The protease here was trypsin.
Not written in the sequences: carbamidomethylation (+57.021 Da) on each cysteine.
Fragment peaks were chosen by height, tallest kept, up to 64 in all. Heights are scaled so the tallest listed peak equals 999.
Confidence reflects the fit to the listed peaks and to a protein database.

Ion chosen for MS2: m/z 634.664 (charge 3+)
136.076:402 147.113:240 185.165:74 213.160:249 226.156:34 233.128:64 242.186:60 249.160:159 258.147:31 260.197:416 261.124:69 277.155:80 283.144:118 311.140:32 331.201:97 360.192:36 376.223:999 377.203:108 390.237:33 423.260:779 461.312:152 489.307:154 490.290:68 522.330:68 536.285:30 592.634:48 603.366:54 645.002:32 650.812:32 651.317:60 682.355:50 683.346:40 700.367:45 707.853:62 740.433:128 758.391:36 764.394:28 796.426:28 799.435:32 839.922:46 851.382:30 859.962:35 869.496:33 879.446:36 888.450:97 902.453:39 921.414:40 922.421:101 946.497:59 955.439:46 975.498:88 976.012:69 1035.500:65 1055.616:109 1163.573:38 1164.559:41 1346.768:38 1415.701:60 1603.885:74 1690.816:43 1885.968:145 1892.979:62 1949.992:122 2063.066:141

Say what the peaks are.
y1+ 147.113
y3+ 377.203
y4+ 490.290
y5+ 603.366
y6+ 740.433
y12++ 707.853
b2+ 226.156
b8+ 921.414
y2-H2O+ 258.147
immonium Y 136.076

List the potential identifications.
KPYVCSDALQHLITEK [firm]

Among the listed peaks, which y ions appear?
y1, y3, y4, y5, y6 and y12.

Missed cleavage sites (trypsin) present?
There are none.